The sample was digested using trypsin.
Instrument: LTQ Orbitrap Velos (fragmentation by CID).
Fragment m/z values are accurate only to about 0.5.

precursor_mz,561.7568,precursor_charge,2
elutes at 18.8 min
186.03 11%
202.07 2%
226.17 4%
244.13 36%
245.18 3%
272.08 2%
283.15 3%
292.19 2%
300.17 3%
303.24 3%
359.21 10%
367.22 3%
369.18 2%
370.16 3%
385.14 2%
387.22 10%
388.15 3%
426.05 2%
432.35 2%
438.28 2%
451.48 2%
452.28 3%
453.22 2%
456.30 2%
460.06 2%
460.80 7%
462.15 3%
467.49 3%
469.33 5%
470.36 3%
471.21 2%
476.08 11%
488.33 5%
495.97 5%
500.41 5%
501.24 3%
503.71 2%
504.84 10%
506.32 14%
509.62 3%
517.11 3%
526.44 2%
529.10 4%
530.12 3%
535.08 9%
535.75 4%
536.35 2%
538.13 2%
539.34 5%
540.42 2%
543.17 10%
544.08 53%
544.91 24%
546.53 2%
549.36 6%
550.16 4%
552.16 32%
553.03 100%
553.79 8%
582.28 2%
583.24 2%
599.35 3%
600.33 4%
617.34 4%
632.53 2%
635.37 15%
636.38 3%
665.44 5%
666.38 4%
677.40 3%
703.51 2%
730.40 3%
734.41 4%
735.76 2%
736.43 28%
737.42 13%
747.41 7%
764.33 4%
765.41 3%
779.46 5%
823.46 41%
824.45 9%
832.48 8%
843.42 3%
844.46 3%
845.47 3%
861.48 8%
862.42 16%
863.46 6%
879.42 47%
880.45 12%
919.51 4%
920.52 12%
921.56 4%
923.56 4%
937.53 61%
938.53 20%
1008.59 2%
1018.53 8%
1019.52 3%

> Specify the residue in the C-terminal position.
K, lysine.

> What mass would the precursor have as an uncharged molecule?
1121.499 Da, found by subtracting 1.00728 from the m/z and multiplying the difference by 2.

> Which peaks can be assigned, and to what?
{"244.13": "y2 +PK", "359.21": "y3 +D", "506.32": "y4 +F", "635.37": "y5 +E", "736.43": "y6 +T", "823.46": "y7 +S", "937.53": "y8 +N", "1008.59": "y9 +A", "504.84": "y9(2+)", "186.03": "b2 +NA", "300.17": "b3 +N", "387.22": "b4 +S", "764.33": "b7 +TEF", "879.42": "b8 +D", "226.17": "y2-H2O", "919.51": "y8-H2O", "920.52": "y8-NH3", "283.15": "b3-NH3", "369.18": "b4-H2O", "370.16": "b4-NH3", "599.35": "b6-H2O", "600.33": "b6-NH3", "747.41": "b7-NH3", "861.48": "b8-H2O", "862.42": "b8-NH3", "553.03": "prec-H2O(2+)", "388.15": "b4 iso1", "636.38": "y5 iso1", "737.42": "y6 iso1", "824.45": "y7 iso1", "863.46": "b8-NH3 iso1", "880.45": "b8 iso1", "921.56": "y8-NH3 iso1", "938.53": "y8 iso1"}

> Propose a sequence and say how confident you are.
NANSTEFDPK
Assignment confidence: 99%

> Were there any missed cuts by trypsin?
No site was missed.

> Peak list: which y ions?
y2, y3, y4, y5, y6, y7, y8 and y9.

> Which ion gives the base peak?
You are looking at prec-H2O(2+) at m/z 553.03, which corresponds to the whole peptide after loss of water.